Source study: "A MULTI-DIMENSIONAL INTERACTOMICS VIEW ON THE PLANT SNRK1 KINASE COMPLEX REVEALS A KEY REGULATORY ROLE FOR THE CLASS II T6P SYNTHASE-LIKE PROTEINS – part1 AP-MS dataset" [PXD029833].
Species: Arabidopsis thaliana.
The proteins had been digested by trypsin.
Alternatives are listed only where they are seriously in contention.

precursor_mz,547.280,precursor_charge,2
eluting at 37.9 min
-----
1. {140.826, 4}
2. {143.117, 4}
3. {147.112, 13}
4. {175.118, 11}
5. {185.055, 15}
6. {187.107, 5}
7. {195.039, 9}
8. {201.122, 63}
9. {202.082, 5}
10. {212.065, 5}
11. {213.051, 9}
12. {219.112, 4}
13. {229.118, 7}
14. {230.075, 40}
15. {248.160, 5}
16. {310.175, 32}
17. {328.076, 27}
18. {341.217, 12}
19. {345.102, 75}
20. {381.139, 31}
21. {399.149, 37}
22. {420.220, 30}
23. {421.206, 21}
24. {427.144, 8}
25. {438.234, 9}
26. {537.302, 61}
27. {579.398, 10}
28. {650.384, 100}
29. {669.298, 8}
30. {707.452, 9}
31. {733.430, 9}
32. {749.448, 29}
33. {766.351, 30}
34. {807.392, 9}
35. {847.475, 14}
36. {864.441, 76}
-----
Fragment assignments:
147.11  y1
202.08  a2
212.07  b2-H2O
213.05  b2-NH3
230.08  b2
310.18  y2
328.08  b3-NH3
341.22  int. LVQ
345.10  b3
420.22  y3-H2O
421.21  y3-NH3
427.14  b4-NH3
438.23  y3
537.30  y4
650.38  y5
749.45  y6
Best hit: DNDVLVQYK (prob. 0.99)
PTMs: none | Formula: C48H76N12O17 | Calculated mass: 1092.5451 Da | Intensity explained: 57% | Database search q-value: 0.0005